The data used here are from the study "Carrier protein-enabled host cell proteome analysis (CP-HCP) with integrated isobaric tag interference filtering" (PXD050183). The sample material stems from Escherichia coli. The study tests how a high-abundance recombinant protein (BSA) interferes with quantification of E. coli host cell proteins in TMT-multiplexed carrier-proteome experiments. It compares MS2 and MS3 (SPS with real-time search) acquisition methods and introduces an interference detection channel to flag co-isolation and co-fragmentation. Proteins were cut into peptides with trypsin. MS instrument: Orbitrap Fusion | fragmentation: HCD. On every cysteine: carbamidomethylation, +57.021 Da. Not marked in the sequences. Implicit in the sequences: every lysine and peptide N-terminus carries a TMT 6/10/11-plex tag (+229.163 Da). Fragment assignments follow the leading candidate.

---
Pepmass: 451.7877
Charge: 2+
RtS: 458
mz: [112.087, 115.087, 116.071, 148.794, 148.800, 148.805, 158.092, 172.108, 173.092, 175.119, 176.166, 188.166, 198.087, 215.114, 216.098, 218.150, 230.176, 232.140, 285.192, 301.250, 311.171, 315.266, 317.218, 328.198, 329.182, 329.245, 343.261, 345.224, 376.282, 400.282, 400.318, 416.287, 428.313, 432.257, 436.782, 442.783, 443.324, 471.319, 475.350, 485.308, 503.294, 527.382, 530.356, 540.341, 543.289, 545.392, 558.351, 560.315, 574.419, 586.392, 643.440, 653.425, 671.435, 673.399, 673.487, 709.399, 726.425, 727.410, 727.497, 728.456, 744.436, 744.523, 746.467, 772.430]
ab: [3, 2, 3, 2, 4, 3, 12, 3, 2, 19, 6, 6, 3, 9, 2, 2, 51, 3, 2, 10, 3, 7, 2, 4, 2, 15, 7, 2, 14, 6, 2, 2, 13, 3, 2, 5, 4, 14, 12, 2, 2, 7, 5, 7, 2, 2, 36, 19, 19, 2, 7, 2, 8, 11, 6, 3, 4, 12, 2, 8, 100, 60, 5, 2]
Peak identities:
ion	m/z
y1 +R	175.12
y2 +G	232.14
y3 +L	345.22
y4 +S	432.26
y5 +A	503.29
y6 +G	560.32
b1 +L	343.26
b2 +G	400.28
b3 +A	471.32
b4 +S	558.35
b5 +L	671.44
b6 +G	728.46
y1-NH3	158.09
y2-NH3	215.11
y3-NH3	328.20
y6-NH3	543.29
b4-H2O	540.34
b5-H2O	653.43
a1	315.27
a3	443.32
a4	530.36
a5	643.44
parent-H2O 2+	442.78
int(GAS-H2O)	198.09
int(GAS)	216.10
int(GASL)	329.18
R-NH3 immonium	112.09
Matches: {"LGASLGR": 0.50, "LGASIGR": 0.50}
The sequence fits with Ile and with Leu.